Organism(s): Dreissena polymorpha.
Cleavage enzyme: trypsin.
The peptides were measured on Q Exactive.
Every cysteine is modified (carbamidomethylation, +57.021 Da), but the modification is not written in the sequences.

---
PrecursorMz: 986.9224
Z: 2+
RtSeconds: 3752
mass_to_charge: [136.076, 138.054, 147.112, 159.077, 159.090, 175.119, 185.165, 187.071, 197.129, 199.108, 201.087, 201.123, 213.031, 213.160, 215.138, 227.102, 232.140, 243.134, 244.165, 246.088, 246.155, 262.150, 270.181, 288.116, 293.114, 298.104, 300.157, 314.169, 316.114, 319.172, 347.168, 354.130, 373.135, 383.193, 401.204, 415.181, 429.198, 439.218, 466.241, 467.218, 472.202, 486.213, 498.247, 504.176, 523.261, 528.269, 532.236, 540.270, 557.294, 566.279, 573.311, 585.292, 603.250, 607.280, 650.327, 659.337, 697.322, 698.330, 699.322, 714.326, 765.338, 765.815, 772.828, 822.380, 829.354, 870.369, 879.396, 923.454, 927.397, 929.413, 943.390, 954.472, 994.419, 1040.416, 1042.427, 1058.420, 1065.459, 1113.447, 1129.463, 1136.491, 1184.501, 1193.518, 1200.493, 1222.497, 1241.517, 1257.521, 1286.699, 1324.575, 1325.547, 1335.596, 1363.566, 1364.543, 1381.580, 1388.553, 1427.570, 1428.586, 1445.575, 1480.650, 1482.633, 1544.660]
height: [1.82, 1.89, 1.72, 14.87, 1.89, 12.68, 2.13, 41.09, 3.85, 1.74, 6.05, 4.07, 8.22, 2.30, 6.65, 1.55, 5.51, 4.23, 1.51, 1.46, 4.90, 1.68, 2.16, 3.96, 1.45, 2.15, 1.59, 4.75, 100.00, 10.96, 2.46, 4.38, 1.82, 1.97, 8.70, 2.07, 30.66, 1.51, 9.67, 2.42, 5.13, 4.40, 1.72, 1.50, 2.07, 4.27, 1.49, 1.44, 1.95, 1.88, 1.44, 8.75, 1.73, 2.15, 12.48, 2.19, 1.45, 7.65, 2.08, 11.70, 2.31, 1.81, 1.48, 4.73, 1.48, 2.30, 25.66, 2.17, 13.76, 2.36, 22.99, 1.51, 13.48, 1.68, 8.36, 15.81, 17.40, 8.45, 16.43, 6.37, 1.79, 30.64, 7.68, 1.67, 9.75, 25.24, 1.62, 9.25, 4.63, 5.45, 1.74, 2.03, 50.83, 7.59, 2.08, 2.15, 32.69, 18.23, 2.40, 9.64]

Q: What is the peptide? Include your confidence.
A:
  DAEIVGMGAADGGDTM(+15.99)FGSR (99%)

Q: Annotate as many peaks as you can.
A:
159.077	a2+
175.119	y1+
185.165	int(IV-CO)
187.071	b2+
201.087	int(AE)
213.160	int(IV)
215.138	int(EI-CO)
243.134	int(EI)
262.150	y2+
270.181	int(IVG)
288.116	a3+
298.104	b3-H2O+
314.169	int(AEI)
316.114	b3+
319.172	y3+
401.204	a4+
429.198	b4+
466.241	y4+
528.269	b5+
557.294	a6+
585.292	b6+
650.327	y6-CH4SO+
698.330	b7-H2O+
714.326	y6+
772.828	y16++
822.380	y8-CH4SO+
829.354	y7+
879.396	y9-CH4SO+
929.413	y19++
943.390	y9+
994.419	y10-CH4SO+
1040.416	y10-H2O+
1058.420	y10+
1065.459	y11-CH4SO+
1129.463	y11+
1136.491	y12-CH4SO+
1193.518	y13-CH4SO+
1200.493	y12+
1241.517	b14-H2O+
1257.521	y13+
1381.580	y15-CH4SO+
1388.553	y14+
1427.570	y15-H2O+
1445.575	y15+
1480.650	y16-CH4SO+
1544.660	y16+

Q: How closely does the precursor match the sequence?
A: m/z (calc) = 986.9224; error = 0.0 ppm.

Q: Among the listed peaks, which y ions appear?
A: y1, y2, y3, y4, y6, y7, y9, y10, y11, y12, y13, y14, y15, y16 and y19.

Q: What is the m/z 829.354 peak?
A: That's y7+ at m/z 829.354, in other words the last 7 residues (DTMFGSR), charge 1+.